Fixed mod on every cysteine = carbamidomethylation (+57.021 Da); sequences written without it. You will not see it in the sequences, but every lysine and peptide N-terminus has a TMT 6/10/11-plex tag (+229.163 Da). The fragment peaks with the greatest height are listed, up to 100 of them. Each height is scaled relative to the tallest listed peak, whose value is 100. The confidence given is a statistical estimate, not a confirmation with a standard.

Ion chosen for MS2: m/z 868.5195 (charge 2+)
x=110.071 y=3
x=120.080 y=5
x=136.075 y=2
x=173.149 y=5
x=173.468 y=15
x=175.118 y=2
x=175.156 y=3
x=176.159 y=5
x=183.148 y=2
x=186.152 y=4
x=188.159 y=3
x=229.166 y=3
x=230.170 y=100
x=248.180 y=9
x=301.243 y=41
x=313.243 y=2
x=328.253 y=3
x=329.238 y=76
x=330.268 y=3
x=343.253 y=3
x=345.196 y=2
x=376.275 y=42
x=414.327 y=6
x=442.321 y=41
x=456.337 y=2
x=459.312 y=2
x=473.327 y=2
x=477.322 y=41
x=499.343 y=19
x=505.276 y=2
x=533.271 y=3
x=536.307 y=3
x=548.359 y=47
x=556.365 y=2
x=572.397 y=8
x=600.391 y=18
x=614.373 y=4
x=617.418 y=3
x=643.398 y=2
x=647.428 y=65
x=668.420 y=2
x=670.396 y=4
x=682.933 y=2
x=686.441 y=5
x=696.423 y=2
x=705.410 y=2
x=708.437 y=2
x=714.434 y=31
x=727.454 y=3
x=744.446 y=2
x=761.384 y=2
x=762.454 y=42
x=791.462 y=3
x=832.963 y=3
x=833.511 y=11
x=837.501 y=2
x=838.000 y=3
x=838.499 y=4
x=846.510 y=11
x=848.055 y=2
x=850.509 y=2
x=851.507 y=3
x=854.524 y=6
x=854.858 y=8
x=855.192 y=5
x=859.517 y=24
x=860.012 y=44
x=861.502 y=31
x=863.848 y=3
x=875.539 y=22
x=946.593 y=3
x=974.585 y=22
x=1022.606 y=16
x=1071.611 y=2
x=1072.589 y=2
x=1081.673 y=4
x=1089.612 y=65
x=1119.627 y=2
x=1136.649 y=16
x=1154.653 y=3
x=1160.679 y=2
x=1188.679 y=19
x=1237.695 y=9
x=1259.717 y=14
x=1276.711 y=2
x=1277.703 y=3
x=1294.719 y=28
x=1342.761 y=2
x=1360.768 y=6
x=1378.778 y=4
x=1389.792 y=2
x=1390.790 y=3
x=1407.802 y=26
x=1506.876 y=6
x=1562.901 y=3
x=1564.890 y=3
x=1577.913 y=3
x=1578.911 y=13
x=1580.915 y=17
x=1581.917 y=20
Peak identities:
mz,ion
230.170,whole tag
329.238,b1
1089.612,b8
647.428,y4
548.359,y3
860.012,precursor-NH3++
762.454,y5
376.275,y1
442.321,b2
301.243,a1
477.322,y2
861.502,b6
714.434,b5
1294.719,y10
1407.802,y11
859.517,precursor-H2O++
974.585,b7
875.539,y6
1188.679,b9
499.343,b3
600.391,b4
1022.606,y7
1136.649,y8
1259.717,b10
833.511,a6
1237.695,y9
572.397,a4
414.327,a2
1360.768,b11
686.441,a5
120.080,imm(F)
946.593,a7
1390.790,y11-H2O iso1
1277.703,y10-NH3
1072.589,b8-NH3
1160.679,a9
1389.792,y11-H2O
744.446,y5-H2O
696.423,b5-H2O
1342.761,b11-H2O
1119.627,y8-NH3
1276.711,y10-H2O
459.312,y2-H2O
1071.611,b8-H2O
Interpretation: VLGTNFIDVATK, 99%
Modified residues: only the fixed ones
Elemental formula: C74[13C]8H136N16[15N]2O22
Bonds covered: 11 of 11
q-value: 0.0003
Protein: Carbamoyl phosphate synthase arginine-specific large chain, mitochondrial (CTHT_0009410, G0S0B3)
Species: Chaetomium thermophilum
Neutral mass: 1735.024 Da
Order not fixed by the main ion series: none

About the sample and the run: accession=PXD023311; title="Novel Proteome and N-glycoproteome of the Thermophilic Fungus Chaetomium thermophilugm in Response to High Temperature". The sample is from Thermochaetoides thermophila. Experimental condition: strain: CGMCC 3.17990; material: mycelium; medium: CCM medium; time: 3 days growth; temperature: 30, 50 and 55 °C mixed in one TMT set; fraction: 18. Peptides were generated by digestion with trypsin. Instrument = Q Exactive Plus; fragmentation = HCD.